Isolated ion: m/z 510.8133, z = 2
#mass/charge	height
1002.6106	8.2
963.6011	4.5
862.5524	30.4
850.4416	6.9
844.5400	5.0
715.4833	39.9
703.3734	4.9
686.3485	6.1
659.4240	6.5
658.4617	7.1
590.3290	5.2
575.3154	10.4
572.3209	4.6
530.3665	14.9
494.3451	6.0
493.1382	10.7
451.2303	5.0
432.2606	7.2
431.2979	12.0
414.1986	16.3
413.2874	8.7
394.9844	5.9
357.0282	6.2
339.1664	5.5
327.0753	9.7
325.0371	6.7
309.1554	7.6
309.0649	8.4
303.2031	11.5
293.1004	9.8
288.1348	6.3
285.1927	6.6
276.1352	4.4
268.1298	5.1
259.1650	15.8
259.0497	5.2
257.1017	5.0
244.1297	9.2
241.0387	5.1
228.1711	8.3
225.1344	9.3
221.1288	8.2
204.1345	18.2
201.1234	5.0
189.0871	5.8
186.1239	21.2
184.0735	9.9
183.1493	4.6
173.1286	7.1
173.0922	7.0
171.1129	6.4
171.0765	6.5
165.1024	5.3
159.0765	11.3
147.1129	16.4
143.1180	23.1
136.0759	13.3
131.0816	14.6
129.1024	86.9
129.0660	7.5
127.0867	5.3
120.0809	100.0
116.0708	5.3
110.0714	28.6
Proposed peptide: GTFGKVKVGK
Reliability: 99%
Modifications: none
Calculated monoisotopic mass: 1019.6128 Da
Precursor error: -0.7 ppm
Bonds covered: 9 of 9
From protein: 5'-AMP-activated protein kinase catalytic subunit alpha-1 (PRKAA1, Q13131)
Organism: Homo sapiens
What each peak is: imm F at 120.0809; y1-H2O at 129.1024; a2 at 131.0816; y1 at 147.1129; b2 at 159.0765; y2-H2O at 186.1239; y2 at 204.1345; y3-H2O at 285.1927; b3-H2O at 288.1348; y3 at 303.2031; y4-H2O at 413.2874; y4 at 431.2979; int. FGKV at 432.2606; y5 at 530.3665; b6-H2O at 572.3209; b6 at 590.3290; y6 at 658.4617; y7 at 715.4833; y8 at 862.5524; y9 at 963.6011

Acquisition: Sampled organism(s): Homo sapiens. The peptides went into the measurement without being digested by a protease. MS/MS acquired on orbitrap.